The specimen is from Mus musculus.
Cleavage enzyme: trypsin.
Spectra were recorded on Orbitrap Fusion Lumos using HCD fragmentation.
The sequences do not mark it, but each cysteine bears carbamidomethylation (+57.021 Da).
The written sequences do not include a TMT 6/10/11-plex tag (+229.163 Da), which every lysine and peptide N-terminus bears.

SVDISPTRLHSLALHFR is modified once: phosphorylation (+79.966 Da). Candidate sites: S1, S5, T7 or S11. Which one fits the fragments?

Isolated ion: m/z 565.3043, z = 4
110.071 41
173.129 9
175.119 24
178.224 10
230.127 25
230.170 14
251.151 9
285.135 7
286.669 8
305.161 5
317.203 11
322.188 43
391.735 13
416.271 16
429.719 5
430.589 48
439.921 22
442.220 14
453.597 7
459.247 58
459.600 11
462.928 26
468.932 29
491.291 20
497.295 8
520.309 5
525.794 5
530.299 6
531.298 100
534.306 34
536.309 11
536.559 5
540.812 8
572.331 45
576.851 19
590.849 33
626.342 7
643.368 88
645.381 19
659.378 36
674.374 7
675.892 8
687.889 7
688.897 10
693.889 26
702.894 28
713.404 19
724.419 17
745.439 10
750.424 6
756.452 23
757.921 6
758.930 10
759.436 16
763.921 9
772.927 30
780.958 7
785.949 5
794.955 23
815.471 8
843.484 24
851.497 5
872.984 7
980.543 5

For y11^2 at 675.892 and y12^2 at 724.419, S5 gives a match and placement on T7 gives none. Looking at b1 at 317.203, b2 at 416.271 and b3 at 531.298, the match is with S5, not with S1. Checked against y11^2 at 675.892, y12^2 at 724.419 and y7 at 843.484: S5 fits, no fit for S11. The answer is S5, corresponding to SVDIS(+79.97)PTRLHSLALHFR.

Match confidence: 99%
Assignments:
110.071,imm. H
175.119,y1
230.127,y3^2
230.170,tag ion
251.151,internal LH
285.135,internal HF
286.669,y4^2
305.161,y2-NH3
317.203,b1
322.188,y2
416.271,b2
442.220,y3-NH3
459.247,y3
531.298,b3
534.306,b8-H3PO4^2
540.812,p-H3PO4^4
572.331,y4
590.849,b9-H3PO4^2
626.342,y5-NH3
643.368,y5
659.378,b10-H3PO4^2
675.892,y11^2
702.894,b11-H3PO4^2
713.404,b5-H3PO4
724.419,y12^2
756.452,y6
758.930,y13-H3PO4^2
759.436,b12-H3PO4^2
794.955,b13-H3PO4^2
815.471,y14-H3PO4^2
843.484,y7
851.497,b14-H3PO4^2
872.984,y15-H3PO4^2
980.543,y8